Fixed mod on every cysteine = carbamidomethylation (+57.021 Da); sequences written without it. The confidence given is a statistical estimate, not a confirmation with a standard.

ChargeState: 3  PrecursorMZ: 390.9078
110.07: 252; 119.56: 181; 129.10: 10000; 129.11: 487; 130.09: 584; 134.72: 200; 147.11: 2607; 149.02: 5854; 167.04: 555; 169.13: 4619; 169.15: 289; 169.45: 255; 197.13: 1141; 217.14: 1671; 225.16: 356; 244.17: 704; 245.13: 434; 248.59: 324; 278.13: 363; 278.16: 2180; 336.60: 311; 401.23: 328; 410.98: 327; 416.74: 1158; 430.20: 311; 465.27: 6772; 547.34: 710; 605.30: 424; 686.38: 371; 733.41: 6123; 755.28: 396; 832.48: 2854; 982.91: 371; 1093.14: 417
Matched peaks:
129.10 y1-H2O+
130.09 y1-NH3+
147.11 y1+
169.13 internal PV-CO
197.13 internal PV
225.16 b2-NH3+
244.17 y2+
245.13 internal FP
416.74 y7++
465.27 y8++
547.34 y4+
733.41 y6+
832.48 y7+
Peptide: LKPVADRFPK
How sure: almost certain
Lower-ranked matches: -
PTMs: none
Chemical formula: C55H91N15O13
Monoisotopic mass: 1169.6921 Da
Error: +8.1 ppm
Intensity explained: 71%
Backbone bonds with an ion: 6 of 9
Protein: YY1-associated protein 1 (YY1AP1, Q9H869)
Taxon: Homo sapiens

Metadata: The biological source of the sample is Homo sapiens. The sample was digested using trypsin. The method of fragmentation was HCD.